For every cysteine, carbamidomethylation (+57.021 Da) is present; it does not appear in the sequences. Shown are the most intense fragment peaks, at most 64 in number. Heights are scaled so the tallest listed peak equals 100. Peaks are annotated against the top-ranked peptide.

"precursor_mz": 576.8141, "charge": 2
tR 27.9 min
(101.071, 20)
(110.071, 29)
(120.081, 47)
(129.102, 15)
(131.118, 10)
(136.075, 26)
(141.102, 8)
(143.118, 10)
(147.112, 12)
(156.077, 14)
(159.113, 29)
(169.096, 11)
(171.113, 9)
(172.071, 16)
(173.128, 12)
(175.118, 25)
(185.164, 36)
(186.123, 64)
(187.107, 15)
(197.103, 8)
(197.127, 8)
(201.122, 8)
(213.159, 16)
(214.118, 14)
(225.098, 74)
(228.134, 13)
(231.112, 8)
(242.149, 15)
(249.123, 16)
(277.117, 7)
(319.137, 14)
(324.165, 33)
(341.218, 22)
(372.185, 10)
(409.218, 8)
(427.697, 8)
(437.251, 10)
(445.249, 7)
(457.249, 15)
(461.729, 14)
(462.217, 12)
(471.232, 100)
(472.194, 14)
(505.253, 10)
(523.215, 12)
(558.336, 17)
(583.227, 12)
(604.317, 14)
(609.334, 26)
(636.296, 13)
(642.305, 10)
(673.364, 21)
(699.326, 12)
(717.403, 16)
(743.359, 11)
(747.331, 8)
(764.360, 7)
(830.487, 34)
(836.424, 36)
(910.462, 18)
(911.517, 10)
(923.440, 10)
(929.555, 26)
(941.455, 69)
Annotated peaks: a(2) at 185.16, Imm-H at 110.07, b(3) at 341.22, Imm-Q at 101.07, b(2) at 213.16, y(1) at 156.08, y(4) at 472.19, y(6) at 699.33, y(5)-NH3 at 583.23, y(8)-NH3 at 923.44
Match: LVQLVQGMQH, probability 75%
Measured neutral mass: 1151.614 Da

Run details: The origin of the sample is Arabidopsis thaliana. Sample conditions: material: anthers; time: flower stage 12-15; genotype: wild type; extract: anti-FLAG immunoprecipitation. enzyme=trypsin. Fragmentation by HCD; spectra measured on LTQ.